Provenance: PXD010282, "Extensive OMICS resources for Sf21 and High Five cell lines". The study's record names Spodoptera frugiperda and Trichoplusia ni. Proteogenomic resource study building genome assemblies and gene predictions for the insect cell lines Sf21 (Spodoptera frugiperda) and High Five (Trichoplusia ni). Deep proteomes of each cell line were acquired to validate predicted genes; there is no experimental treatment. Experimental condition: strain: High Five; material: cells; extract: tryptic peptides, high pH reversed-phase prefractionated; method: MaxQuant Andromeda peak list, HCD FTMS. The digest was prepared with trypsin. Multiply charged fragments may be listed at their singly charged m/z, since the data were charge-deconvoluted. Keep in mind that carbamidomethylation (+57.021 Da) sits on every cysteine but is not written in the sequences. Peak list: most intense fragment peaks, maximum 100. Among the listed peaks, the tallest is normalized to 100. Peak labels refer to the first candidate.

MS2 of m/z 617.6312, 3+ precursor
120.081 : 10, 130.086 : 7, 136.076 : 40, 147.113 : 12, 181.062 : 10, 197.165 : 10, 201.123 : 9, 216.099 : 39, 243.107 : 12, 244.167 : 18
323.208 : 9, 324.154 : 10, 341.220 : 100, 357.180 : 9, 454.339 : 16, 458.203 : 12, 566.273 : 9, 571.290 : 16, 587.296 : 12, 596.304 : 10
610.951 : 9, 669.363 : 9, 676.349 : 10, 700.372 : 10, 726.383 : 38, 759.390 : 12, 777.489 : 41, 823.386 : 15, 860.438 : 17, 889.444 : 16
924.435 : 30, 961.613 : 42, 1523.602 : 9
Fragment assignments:
  147.113 y1 +K
  676.349 y6
  823.386 y7 +M[+15.9949]
  924.435 y8 +T
  216.099 b2 +SQ
  458.203 b4 +NQ
  571.290 b5 +I
  130.086 y1-NH3
  759.390 y7-CH4SO
  860.438 y8-CH4SO
  596.304 precursor-CH4SO 3+
  357.180 QID internal
What it could be:
1. SQNQIDQLTM[+15.9949]ELGTEK: 0.90
Modified residues: oxidation on M10
Molecular formula: C75H127N21O31S
Monoisotopic mass: 1849.8728 Da
Bond coverage: 7 of 15
Neutral mass: 1849.872 Da